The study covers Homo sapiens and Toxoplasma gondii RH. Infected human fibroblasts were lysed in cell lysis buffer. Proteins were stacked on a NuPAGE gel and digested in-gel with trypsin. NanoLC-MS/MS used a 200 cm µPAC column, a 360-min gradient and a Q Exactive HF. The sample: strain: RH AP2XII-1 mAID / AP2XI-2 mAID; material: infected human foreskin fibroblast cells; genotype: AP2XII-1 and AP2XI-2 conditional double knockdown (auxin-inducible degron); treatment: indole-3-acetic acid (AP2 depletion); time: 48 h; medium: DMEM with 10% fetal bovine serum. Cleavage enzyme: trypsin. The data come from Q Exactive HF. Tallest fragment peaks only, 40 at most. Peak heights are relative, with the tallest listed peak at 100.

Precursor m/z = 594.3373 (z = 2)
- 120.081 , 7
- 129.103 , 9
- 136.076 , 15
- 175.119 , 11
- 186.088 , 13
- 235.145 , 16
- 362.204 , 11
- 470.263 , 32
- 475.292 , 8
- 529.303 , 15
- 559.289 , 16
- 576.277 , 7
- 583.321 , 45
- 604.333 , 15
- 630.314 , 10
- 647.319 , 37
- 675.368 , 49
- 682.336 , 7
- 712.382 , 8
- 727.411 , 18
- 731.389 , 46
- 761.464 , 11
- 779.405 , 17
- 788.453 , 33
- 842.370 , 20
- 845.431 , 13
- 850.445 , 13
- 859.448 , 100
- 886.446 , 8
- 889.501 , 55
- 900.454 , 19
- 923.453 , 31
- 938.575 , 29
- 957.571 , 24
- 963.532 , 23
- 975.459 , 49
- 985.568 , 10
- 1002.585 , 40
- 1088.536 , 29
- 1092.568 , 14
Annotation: y3 +SQK (362.204), y4 +L (475.292), y5 +E (604.333), y6 +A (675.368), y7 +I (788.453), y8 +T (889.501), y9 +L (1002.585), b2 +GQ (186.088), y1-H2O (129.103)
Sequence: GQLTIAELSQK
Confidence in the match: 0.99
Mods: none
Theoretical neutral mass: 1186.6558 Da
Precursor mass error: +3.6 ppm
Matched intensity: 25%
Cleavages seen: 7 of 10
Taxon: Toxoplasma gondii
Residues whose order the peaks leave open: G1-Q2, S9-K11